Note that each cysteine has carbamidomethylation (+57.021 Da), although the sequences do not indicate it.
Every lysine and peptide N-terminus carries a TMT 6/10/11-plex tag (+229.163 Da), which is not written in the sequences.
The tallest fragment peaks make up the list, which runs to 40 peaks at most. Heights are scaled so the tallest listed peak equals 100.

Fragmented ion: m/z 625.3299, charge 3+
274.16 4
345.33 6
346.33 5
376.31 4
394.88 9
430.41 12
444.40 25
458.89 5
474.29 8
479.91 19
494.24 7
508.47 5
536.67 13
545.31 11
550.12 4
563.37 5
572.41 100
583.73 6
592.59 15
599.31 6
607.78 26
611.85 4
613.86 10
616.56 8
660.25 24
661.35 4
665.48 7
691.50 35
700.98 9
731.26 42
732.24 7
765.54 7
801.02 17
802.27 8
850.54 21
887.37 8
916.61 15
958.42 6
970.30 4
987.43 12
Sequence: WFQPVANAADAEAVR, 99%
PTMs: only the fixed ones; Chemical formula: C82[13C]4H129N22[15N]O24; Calculated monoisotopic mass: 1872.9685 Da; Explained intensity: 85%; Backbone bonds with an ion: 12 of 14; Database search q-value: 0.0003; Neutral mass: 1872.968 Da; Stretches of unproven order: W1-Q3
Fragment annotation: 274.16 -> y2, 345.33 -> y3, 394.88 -> b4(2+), 444.40 -> b5(2+), 458.89 -> y9(2+), 474.29 -> y4, 479.91 -> b6(2+), 494.24 -> y10(2+), 536.67 -> b7(2+), 545.31 -> y5, 572.41 -> b8(2+), 592.59 -> y12(2+), 607.78 -> b9(2+), 660.25 -> y6, 661.35 -> y6 iso1, 665.48 -> b10(2+), 691.50 -> b3, 700.98 -> b11(2+), 731.26 -> y7, 732.24 -> y7 iso1, 765.54 -> b12(2+), 801.02 -> b13(2+), 850.54 -> b14(2+), 887.37 -> b5, 916.61 -> y9, 958.42 -> b6, 987.43 -> y10

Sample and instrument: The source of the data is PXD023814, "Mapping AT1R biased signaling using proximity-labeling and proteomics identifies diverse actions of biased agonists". Sample origin: Homo sapiens. Experimental condition: material: cells (streptavidin-enriched proximity-labeled proteins); genotype: doxycycline-inducible AT1R-APEX overexpression; extract: biotin-streptavidin enrichment; method: TMT multiplexed labeling, Orbitrap. Digestion was done with trypsin. The fragments were produced by CID. MS2 resolution: low (0.5 m/z tolerance).